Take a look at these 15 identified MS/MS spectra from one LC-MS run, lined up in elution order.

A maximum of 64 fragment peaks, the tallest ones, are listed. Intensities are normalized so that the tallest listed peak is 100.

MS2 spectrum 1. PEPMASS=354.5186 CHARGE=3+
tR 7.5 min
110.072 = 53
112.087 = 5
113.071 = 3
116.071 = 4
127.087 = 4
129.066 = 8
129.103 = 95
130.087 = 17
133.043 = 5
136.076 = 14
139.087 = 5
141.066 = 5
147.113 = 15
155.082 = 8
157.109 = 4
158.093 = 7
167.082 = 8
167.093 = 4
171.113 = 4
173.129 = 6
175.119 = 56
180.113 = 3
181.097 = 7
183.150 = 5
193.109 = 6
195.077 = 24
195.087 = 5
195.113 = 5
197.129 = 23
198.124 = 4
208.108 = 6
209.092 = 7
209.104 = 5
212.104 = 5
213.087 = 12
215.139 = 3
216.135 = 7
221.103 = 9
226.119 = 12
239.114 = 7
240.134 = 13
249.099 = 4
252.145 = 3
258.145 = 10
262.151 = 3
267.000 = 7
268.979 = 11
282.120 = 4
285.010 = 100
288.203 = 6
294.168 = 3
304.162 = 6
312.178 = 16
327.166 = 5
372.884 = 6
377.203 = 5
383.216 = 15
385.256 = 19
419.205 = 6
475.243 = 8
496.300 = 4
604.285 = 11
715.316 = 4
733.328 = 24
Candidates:
  ISKEEYHR (prob. 0.99)
Modified residues: none
Mass error: +3.6 ppm
Matched intensity: 27%
Explained peaks:
- y(1), 175.12
- y(2), 312.18
- y(3), 475.24
- y(4), 604.29
- y(5), 733.33
- y(1)-18, 157.11
- y(1)-17, 158.09
- y(2)-18, 294.17
- y(5)-18, 715.32
- a(2), 173.13
- immonium H, 110.07
- immonium R-17, 112.09
- immonium Y, 136.08

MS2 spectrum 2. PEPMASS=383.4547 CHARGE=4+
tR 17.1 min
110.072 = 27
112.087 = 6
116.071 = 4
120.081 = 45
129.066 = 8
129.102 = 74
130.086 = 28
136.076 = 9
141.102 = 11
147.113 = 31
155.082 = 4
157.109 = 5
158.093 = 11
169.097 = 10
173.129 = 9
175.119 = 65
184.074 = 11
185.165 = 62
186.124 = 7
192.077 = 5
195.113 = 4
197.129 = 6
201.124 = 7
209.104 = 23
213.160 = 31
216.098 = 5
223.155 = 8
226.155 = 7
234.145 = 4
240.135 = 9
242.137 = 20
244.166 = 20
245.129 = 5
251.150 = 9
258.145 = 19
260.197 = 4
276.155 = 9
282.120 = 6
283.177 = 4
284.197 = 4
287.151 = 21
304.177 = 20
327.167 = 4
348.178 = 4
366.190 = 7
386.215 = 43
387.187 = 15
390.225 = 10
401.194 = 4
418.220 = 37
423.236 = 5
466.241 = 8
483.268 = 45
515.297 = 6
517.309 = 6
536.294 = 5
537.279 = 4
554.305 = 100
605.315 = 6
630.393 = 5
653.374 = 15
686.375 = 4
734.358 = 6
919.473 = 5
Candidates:
  FRNPPGKESLEEK (prob. 0.99)
Modified residues: none
Mass error: +3.8 ppm
Matched intensity: 33%
Explained peaks:
- y(1), 147.11
- y(2), 276.16
- y(5), 605.32
- y(6), 734.36
- y(8), 919.47
- b(2), 304.18
- b(3), 418.22
- y(1)-18, 129.10
- y(1)-17, 130.09
- y(2)-18, 258.15
- y(3)-18, 387.19
- b(2)-17, 287.15
- b(3)-17, 401.19
- a(3), 390.23
- internal PGK, 283.18
- immonium R-17, 112.09
- immonium F, 120.08
Further peaks fit a co-eluting peptide: IVAPPGGR [z=2] - y(1) 175.12, b(2) 213.16, b(3) 284.20, y(4) 386.22, y(5) 483.27, y(6) 554.31, y(7) 653.37

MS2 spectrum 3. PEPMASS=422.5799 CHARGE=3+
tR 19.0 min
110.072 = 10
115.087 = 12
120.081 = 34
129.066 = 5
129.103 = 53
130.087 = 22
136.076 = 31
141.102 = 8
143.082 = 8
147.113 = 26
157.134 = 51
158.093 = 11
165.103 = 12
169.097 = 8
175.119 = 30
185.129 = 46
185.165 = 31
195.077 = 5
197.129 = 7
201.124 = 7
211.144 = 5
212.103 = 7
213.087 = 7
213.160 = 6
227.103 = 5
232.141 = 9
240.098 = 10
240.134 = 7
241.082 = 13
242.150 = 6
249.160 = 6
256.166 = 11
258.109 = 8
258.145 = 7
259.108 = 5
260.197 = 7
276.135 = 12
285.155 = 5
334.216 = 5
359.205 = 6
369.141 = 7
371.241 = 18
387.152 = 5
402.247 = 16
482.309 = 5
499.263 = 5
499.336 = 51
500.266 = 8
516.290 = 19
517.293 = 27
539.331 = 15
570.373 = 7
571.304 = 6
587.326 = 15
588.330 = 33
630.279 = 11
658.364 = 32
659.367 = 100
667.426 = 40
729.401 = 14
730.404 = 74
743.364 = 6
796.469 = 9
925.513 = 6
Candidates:
  QVLEEIFFLK (prob. 0.90)
Modified residues: none
Mass error: +8.8 ppm
Matched intensity: 19%
Explained peaks:
- y(1), 147.11
- y(2), 260.20
- y(5), 667.43
- y(5)(2+), 334.22
- y(6), 796.47
- y(7), 925.51
- y(1)-18, 129.10
- y(1)-17, 130.09
- immonium F, 120.08

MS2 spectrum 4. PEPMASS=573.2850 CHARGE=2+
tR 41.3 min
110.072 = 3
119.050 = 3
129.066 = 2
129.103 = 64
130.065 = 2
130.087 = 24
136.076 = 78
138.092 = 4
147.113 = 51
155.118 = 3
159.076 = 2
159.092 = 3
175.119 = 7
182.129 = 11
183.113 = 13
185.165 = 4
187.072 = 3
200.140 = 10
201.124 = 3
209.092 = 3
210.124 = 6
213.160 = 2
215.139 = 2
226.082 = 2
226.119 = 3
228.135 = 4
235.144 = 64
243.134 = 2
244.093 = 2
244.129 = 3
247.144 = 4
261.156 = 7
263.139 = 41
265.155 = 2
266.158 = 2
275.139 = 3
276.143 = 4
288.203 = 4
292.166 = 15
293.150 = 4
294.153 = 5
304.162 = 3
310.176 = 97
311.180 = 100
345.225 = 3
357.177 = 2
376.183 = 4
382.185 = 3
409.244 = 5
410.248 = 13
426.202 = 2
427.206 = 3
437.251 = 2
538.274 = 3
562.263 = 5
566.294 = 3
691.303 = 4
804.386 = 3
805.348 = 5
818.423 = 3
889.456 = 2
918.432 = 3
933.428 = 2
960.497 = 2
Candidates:
  QVINEWDNK (prob. 0.99)
Modified residues: none
Mass error: +3.6 ppm
Matched intensity: 26%
Explained peaks:
- y(1), 147.11
- y(2), 261.16
- y(3), 376.18
- y(4), 562.26
- y(5), 691.30
- y(6), 805.35
- y(7), 918.43
- b(2), 228.14
- y(1)-18, 129.10
- y(1)-17, 130.09
- y(2)-17, 244.13
- b(2)-18, 210.12
- b(4)-18, 437.25
- b(5)-18, 566.29
- a(2), 200.14
- immonium W, 159.09

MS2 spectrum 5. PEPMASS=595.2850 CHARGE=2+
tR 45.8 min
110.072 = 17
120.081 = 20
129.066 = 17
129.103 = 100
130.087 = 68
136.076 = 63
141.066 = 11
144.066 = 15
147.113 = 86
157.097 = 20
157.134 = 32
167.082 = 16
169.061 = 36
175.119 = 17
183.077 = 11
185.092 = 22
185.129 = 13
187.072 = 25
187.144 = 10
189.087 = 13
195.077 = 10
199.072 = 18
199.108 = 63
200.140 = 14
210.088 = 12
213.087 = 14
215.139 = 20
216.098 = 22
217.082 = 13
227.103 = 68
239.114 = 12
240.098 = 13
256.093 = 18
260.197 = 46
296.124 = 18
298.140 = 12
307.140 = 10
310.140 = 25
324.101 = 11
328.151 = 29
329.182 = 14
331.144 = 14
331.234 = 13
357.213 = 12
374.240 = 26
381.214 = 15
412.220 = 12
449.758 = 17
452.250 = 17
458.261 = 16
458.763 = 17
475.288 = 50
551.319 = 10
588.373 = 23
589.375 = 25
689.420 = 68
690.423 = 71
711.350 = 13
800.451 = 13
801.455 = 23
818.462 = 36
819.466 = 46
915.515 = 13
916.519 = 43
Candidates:
  DTVYC[+57.0215]VAYAK (prob. 0.99)
Modified residues: carbamidomethylation on C5
Mass error: +5.8 ppm
Matched intensity: 26%
Explained peaks:
- y(1), 147.11
- y(3), 381.21
- y(4), 452.25
- y(5), 551.32
- y(6), 711.35
- b(2), 217.08
- y(1)-18, 129.10
- y(1)-17, 130.09
- y(2)-18, 200.14
- b(2)-18, 199.07
- b(3)-18, 298.14
- a(2), 189.09
- immonium Y, 136.08

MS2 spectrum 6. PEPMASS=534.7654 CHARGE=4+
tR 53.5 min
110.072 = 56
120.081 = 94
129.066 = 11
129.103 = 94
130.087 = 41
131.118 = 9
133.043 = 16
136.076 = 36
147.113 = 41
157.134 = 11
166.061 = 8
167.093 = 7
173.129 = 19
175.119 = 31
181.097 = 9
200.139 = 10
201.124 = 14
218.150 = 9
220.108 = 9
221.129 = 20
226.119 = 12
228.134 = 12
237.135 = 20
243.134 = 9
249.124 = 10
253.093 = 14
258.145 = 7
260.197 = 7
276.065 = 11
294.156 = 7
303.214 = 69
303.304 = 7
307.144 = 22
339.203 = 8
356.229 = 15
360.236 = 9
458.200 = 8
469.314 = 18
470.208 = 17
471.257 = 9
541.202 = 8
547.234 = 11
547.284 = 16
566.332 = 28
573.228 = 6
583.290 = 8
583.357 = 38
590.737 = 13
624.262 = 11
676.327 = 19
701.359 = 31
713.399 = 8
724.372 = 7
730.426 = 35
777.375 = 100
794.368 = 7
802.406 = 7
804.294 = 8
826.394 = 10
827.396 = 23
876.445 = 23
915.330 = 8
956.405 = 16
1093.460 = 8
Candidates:
  KNLDSTTVAIHDEEIYC[+57.0215]K (prob. 0.90)
Modified residues: carbamidomethylation on C17
Mass error: +5.6 ppm
Matched intensity: 40%
Explained peaks:
- y(1), 147.11
- y(2), 307.14
- y(3), 470.21
- y(4), 583.29
- y(7), 956.41
- y(8), 1093.46
- y(8)(2+), 547.23
- b(3), 356.23
- b(4), 471.26
- b(14)(2+), 777.38
- y(1)-18, 129.10
- y(1)-17, 130.09
- b(2)-17, 226.12
- b(3)-17, 339.20
- immonium H, 110.07
- immonium C(cam), 133.04
- immonium Y, 136.08

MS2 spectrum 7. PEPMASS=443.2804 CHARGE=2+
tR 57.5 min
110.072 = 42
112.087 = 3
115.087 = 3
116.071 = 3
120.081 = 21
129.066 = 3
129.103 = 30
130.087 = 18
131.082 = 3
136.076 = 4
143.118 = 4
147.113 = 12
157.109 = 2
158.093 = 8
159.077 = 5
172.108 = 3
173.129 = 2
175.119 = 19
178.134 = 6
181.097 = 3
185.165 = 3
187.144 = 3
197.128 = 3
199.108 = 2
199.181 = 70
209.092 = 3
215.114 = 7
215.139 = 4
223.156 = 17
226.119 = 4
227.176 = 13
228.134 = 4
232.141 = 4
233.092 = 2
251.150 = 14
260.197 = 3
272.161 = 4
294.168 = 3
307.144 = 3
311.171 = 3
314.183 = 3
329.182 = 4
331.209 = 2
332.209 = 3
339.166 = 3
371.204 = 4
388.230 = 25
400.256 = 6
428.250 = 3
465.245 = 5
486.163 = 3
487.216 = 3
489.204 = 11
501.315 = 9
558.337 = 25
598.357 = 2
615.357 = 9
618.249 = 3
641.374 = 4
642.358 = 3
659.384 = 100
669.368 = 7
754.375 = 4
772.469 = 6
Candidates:
  LITGLGVGR (prob. 0.99)
Modified residues: none
Mass error: +2.1 ppm
Matched intensity: 55%
Explained peaks:
- y(1), 175.12
- y(2), 232.14
- y(3), 331.21
- y(4), 388.23
- y(5), 501.32
- y(6), 558.34
- y(7), 659.38
- y(8), 772.47
- b(2), 227.18
- y(1)-18, 157.11
- y(1)-17, 158.09
- y(2)-17, 215.11
- y(3)-17, 314.18
- y(4)-17, 371.20
- y(7)-18, 641.37
- y(7)-17, 642.36
- a(2), 199.18
- internal TG-28, 131.08
- internal TG, 159.08
- internal IT-28, 187.14
- internal IT-18, 197.13
- internal IT, 215.14
- internal GLG, 228.13
- internal ITG, 272.16
- internal TGLG, 329.18
- immonium R-17, 112.09

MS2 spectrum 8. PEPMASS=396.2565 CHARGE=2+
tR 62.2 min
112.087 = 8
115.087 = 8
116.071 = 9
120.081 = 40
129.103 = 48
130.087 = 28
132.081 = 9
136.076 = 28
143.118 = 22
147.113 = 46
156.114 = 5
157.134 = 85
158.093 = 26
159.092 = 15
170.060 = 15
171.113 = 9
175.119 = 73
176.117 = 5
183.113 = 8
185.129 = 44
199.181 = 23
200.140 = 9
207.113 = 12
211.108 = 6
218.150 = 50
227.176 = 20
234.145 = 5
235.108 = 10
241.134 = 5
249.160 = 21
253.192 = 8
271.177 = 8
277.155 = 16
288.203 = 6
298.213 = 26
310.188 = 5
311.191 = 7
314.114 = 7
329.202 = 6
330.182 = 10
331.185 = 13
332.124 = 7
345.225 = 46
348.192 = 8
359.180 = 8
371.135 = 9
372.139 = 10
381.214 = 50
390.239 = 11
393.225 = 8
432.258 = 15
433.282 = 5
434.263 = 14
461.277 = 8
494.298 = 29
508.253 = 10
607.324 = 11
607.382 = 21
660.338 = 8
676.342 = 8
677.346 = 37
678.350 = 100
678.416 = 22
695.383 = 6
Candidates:
  LAILYAK (prob. 0.99)
Modified residues: none
Mass error: +4.0 ppm
Matched intensity: 41%
Explained peaks:
- y(1), 147.11
- y(2), 218.15
- y(3), 381.21
- y(4), 494.30
- y(5), 607.38
- y(6), 678.42
- b(2), 185.13
- b(3), 298.21
- y(1)-18, 129.10
- y(1)-17, 130.09
- y(2)-18, 200.14
- a(2), 157.13
- internal LYA, 348.19
- internal ILY, 390.24
- internal AILY, 461.28
- immonium Y, 136.08

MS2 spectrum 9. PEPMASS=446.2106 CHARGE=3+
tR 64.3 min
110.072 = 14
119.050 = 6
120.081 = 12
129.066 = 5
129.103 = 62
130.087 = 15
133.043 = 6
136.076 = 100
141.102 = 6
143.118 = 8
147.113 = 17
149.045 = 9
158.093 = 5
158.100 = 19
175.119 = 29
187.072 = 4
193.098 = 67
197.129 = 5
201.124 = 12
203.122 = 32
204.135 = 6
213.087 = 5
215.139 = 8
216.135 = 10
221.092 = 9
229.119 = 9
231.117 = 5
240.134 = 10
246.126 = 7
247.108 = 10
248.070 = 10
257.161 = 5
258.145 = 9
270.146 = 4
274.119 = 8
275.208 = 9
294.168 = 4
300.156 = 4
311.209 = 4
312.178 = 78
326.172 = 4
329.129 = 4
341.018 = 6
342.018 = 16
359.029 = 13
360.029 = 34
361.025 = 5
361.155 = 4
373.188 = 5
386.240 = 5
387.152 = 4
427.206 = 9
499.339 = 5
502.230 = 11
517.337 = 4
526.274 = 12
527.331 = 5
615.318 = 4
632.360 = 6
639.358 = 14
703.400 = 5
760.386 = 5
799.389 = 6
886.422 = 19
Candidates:
  GYMVSC[+57.0215]LVDHR (prob. 0.99)
Modified residues: carbamidomethylation on C6
Mass error: +2.7 ppm
Matched intensity: 50%
Explained peaks:
- y(1), 175.12
- y(2), 312.18
- y(3), 427.21
- y(4), 526.27
- y(5), 639.36
- y(6), 799.39
- y(7), 886.42
- b(2), 221.09
- y(1)-17, 158.09
- y(2)-18, 294.17
- a(2), 193.10
- internal MV-28, 203.12
- internal MV, 231.12
- internal SC[+57.0215], 248.07
- internal SC[+57.0215]L, 361.16
- internal C[+57.0215]LV, 373.19
- immonium H, 110.07
- immonium C(cam), 133.04
- immonium Y, 136.08

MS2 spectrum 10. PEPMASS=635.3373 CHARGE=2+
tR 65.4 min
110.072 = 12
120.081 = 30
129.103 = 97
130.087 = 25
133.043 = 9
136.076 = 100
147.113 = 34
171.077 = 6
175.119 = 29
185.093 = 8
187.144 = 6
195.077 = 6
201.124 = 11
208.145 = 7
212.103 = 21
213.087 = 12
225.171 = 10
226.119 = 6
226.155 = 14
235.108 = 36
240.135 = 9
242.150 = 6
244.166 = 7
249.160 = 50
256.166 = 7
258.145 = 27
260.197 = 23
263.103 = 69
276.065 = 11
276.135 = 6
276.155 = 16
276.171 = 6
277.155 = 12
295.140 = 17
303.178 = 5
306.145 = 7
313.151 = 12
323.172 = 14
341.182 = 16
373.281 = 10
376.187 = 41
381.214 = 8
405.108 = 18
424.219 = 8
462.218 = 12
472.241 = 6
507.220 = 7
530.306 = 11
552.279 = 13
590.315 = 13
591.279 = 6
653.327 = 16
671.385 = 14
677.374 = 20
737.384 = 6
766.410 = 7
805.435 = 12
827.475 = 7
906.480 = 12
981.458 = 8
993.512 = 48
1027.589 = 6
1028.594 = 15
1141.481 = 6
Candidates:
  LYSTQFNLQR (prob. 0.99)
Modified residues: none
Mass error: +6.9 ppm
Matched intensity: 29%
Explained peaks:
- y(1), 175.12
- y(2), 303.18
- y(4), 530.31
- y(5), 677.37
- y(6), 805.44
- y(7), 906.48
- y(8), 993.51
- b(2), 277.16
- a(2), 249.16
- immonium F, 120.08
- immonium Y, 136.08

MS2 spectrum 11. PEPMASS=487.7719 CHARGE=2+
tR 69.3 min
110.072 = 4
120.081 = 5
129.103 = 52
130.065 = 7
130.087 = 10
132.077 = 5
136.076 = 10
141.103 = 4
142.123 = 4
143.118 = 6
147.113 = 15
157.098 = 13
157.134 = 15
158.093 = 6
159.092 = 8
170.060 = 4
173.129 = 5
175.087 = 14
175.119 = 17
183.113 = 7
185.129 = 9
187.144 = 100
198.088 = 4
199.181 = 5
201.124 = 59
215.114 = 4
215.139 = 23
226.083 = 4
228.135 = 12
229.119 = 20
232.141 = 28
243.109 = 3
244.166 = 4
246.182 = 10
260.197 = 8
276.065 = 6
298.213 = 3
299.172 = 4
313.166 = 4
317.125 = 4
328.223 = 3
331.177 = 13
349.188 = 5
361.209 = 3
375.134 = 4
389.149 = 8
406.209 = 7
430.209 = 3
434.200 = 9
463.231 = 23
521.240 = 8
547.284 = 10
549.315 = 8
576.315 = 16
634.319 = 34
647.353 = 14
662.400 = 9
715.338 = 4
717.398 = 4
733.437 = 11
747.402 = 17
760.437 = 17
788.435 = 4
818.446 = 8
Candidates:
  GVALLC[+57.0215]DVK (prob. 0.99)
Modified residues: carbamidomethylation on C6
Mass error: +2.7 ppm
Matched intensity: 26%
Explained peaks:
- y(1), 147.11
- y(2), 246.18
- y(3), 361.21
- y(4), 521.24
- y(5), 634.32
- y(6), 747.40
- y(7), 818.45
- b(2), 157.10
- b(3), 228.14
- y(1)-17, 130.09
- a(2), 129.10
- internal ALL, 298.21
- internal C[+57.0215]DV, 375.13
- internal LC[+57.0215]D, 389.15

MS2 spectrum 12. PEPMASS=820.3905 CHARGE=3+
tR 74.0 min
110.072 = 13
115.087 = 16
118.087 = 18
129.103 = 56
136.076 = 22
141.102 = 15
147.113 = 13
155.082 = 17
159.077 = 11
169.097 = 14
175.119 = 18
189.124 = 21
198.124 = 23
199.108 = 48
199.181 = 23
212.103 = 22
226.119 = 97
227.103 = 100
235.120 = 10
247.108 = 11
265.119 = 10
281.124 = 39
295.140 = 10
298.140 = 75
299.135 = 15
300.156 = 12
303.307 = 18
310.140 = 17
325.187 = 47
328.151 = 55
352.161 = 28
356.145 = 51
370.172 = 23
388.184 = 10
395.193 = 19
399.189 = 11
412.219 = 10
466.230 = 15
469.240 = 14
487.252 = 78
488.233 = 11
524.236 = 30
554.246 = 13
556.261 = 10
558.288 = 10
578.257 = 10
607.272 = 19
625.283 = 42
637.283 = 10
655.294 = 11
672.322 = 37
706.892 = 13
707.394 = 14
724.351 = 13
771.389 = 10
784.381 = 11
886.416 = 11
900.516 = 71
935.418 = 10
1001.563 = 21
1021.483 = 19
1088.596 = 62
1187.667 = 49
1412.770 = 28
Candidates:
  LSPEEPAPEAPETPETPEAPGGSAV (prob. 0.90)
Modified residues: none
Mass error: +4.4 ppm
Matched intensity: 12%
Explained peaks:
- y(1), 118.09
- y(2), 189.12
- y(6), 487.25
- y(7), 558.29
- y(9), 784.38
- b(5), 556.26
- b(7), 724.35
- b(10), 1021.48
- y(6)-18, 469.24

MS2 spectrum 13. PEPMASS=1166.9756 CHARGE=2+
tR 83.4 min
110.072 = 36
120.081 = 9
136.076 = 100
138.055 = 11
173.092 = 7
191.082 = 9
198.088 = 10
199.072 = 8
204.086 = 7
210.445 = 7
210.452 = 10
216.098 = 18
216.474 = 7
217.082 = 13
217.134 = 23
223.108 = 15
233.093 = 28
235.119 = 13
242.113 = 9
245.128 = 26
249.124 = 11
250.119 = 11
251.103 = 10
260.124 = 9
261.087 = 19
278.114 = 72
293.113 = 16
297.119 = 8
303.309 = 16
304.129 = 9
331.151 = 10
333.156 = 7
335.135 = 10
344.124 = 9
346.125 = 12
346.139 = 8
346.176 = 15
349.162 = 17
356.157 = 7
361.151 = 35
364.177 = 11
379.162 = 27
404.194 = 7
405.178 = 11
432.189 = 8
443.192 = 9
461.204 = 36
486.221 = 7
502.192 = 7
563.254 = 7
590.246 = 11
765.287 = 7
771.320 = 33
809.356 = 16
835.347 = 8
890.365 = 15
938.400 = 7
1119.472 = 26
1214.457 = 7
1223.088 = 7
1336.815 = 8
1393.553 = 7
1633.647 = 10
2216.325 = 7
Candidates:
  YNTASYFDDHPNHPFTDEY (prob. 0.90)
Modified residues: none
Mass error: +0.9 ppm
Matched intensity: 73%
Explained peaks:
- y(6), 771.32
- y(9), 1119.47
- y(13), 1633.65
- b(2), 278.11
- b(3), 379.16
- y(2)-18, 293.11
- y(7)-18, 890.37
- b(2)-17, 261.09
- b(3)-18, 361.15
- b(4)-18, 432.19
- a(2), 250.12
- internal TA, 173.09
- internal NT-18, 198.09
- internal TD-18, 199.07
- internal NT, 216.10
- internal TD, 217.08
- internal PF-28, 217.13
- internal SY-28, 223.11
- internal SY-18, 233.09
- internal HP, 235.12
- internal TAS-18, 242.11
- internal PF, 245.13
- internal FT, 249.12
- internal SY, 251.10
- internal TAS, 260.12
- internal TDE, 346.13
- internal PFT, 346.18
- internal HPN, 349.16
- internal PFTD, 461.20
- internal HPNH, 486.22
- internal PFTDE, 590.25
- immonium H, 110.07
- immonium F, 120.08
- immonium Y, 136.08

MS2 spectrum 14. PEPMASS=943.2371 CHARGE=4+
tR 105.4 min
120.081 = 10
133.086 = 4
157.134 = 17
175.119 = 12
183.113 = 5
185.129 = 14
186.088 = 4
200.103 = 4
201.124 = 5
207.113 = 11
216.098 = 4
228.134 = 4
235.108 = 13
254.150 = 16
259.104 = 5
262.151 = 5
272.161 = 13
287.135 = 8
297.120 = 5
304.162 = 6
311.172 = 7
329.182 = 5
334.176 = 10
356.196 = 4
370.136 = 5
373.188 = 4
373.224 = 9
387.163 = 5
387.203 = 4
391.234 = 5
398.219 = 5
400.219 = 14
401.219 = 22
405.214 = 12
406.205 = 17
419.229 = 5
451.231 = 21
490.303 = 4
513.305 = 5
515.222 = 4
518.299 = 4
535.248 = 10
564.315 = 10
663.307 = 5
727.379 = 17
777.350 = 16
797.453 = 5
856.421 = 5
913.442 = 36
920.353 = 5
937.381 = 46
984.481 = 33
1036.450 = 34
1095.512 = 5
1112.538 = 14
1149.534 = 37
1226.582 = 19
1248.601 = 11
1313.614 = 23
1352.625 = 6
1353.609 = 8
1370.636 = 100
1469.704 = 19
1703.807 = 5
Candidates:
  LSQALGNITVVQKGEQDLISNGQQVLVC[+57.0215]NQEGSSR (prob. 0.90)
Modified residues: carbamidomethylation on C28
Mass error: +3.4 ppm
Matched intensity: 33%
Explained peaks:
- y(1), 175.12
- y(2), 262.15
- y(4), 406.21
- y(5), 535.25
- y(6), 663.31
- y(7), 777.35
- y(8), 937.38
- y(9), 1036.45
- y(10), 1149.53
- y(11), 1248.60
- b(2), 201.12
- b(3), 329.18
- b(4), 400.22
- b(5), 513.31
- b(8), 797.45
- y(8)-17, 920.35
- b(2)-18, 183.11
- b(3)-18, 311.17
- internal SNG, 259.10
- internal SQA, 287.14
- internal QQV, 356.20
- internal LVC[+57.0215], 373.19
- internal SNGQ, 387.16

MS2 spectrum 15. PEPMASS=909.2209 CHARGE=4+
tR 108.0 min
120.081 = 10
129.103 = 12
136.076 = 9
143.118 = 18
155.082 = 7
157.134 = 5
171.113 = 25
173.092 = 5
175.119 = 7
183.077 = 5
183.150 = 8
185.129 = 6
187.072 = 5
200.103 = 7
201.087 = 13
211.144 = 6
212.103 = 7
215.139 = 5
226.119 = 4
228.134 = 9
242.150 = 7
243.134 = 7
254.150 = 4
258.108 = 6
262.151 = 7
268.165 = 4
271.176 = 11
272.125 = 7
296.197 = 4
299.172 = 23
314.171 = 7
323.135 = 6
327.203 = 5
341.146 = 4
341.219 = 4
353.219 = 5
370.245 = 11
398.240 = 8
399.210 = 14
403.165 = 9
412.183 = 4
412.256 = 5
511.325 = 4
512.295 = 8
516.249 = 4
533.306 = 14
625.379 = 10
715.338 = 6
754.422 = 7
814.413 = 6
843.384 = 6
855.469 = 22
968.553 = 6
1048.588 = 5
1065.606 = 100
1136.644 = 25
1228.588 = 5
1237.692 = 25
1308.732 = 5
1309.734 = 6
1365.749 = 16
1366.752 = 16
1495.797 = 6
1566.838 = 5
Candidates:
  VAAGVLC[+57.0215]ELAQDKEAAEAIEAEGATAPLTELLHSR (prob. 0.99)
Modified residues: carbamidomethylation on C7
Mass error: +5.2 ppm
Matched intensity: 82%
Explained peaks:
- y(1), 175.12
- y(2), 262.15
- y(3), 399.21
- y(4), 512.30
- y(5), 625.38
- y(6), 754.42
- y(7), 855.47
- y(8), 968.55
- y(9), 1065.61
- y(9)(2+), 533.31
- y(10), 1136.64
- y(11), 1237.69
- y(12), 1308.73
- y(13), 1365.75
- b(2), 171.11
- b(3), 242.15
- b(4), 299.17
- b(5), 398.24
- b(6), 511.33
- y(9)-17, 1048.59
- a(2), 143.12
- a(4), 271.18
- a(5), 370.25
- internal AT-18, 155.08
- internal LA-28, 157.13
- internal AT, 173.09
- internal EA-18, 183.08
- internal PL-28, 183.15
- internal LA, 185.13
- internal EG, 187.07
- internal AQ, 200.10
- internal EA, 201.09
- internal PL, 211.14
- internal LT, 215.14
- internal AGV, 228.13
- internal EL, 243.13
- internal AEG, 258.11
- internal EAA, 272.13
- internal ELA, 314.17
- internal AGVL, 341.22
- internal LC[+57.0215]E, 403.17
- internal LC[+57.0215]EL, 516.25
- y(12) isotope, 1309.73
- y(13) isotope, 1366.75

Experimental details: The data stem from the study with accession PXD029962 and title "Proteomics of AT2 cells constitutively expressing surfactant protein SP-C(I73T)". This sample is of Mus musculus origin. Proteomic comparison of isolated lung alveolar type 2 cells from postnatal day 21 mice. Mice carry the surfactant protein C I73T knock-in mutation, with or without AT2-specific Emc3 deletion, and are compared with controls. The aim is to see how Emc3 loss changes the proteome altered by the mutation. Sample details: strain: C57BL/6J; material: isolated lung alveolar type 2 cells; genotype: Sftpc I73T knock-in (I73T/CreERT). Proteolysis: trypsin. The instrument in this experiment was Q Exactive HF; ions were fragmented by HCD.